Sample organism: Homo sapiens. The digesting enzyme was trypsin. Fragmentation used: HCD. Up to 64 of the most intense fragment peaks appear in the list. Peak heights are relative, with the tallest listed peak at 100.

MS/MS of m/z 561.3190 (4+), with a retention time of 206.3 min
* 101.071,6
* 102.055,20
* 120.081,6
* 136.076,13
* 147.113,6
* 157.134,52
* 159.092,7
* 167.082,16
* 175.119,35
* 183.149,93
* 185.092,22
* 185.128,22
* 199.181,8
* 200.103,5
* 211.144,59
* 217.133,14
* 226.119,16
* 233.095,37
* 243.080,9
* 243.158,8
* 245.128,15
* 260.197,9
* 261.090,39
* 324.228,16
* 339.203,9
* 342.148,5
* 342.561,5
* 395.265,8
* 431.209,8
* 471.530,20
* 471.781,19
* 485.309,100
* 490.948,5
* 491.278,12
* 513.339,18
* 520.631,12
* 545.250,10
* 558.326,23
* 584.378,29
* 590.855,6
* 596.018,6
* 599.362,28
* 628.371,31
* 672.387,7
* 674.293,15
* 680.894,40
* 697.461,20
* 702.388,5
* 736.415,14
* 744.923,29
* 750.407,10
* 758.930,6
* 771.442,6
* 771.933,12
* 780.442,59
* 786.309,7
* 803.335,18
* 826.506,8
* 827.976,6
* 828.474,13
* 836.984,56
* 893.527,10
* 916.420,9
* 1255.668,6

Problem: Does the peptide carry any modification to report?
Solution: The answer is no.

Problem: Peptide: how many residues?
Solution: Number of residues: 19.

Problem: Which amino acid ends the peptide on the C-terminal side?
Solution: Arginine, written R.

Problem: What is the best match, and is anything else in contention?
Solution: EMVPIIAQYGDVLVRNLRR
ID confidence: firm

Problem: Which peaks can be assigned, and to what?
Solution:
y1: 175.119
y8^2: 513.339
y8^3: 342.561
y10^2: 599.362
y11^2: 680.894
y12^2: 744.923
y13^2: 780.442
y13^3: 520.631
y14^2: 836.984
y14^3: 558.326
y15^2: 893.527
y15^3: 596.018
y16^3: 628.371
y16^4: 471.530
b2: 261.090
y10-NH3^2: 590.855
y11-NH3^2: 672.387
y13-H2O^2: 771.442
y13-NH3^2: 771.933
y14-H2O^2: 827.976
y14-NH3^2: 828.474
b2-H2O: 243.080
b3-H2O: 342.148
a1: 102.055
a2: 233.095
internal IA-CO: 157.134
internal PI-CO: 183.149
internal IA: 185.128
internal AQ: 200.103
internal PI: 211.144
internal PII: 324.228
internal PIIA: 395.265
immonium Q: 101.071
immonium Y: 136.076
y16^4+i: 471.781